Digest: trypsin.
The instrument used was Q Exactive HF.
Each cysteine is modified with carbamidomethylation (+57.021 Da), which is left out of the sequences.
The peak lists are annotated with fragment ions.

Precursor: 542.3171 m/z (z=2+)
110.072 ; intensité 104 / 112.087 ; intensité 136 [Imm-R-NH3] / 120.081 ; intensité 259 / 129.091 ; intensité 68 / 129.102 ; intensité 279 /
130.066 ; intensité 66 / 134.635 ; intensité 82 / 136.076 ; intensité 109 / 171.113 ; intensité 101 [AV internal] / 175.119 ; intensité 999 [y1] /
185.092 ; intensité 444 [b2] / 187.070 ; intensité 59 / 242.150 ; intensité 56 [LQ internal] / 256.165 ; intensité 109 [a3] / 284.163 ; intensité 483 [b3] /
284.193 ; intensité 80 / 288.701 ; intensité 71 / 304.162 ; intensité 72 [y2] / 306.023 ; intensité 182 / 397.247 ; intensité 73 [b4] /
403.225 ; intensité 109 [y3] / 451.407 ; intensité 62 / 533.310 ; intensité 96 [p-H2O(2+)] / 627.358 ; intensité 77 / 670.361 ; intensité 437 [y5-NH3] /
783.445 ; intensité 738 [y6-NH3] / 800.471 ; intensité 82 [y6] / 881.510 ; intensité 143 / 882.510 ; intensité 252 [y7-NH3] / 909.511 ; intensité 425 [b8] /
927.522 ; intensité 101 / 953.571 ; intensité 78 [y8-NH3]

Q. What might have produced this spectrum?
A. {"(+42.01)-AAVLQRVER": "99%"}

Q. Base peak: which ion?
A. The annotation at m/z 175.119 is y1, which stands for the last residue (R), charge 1+.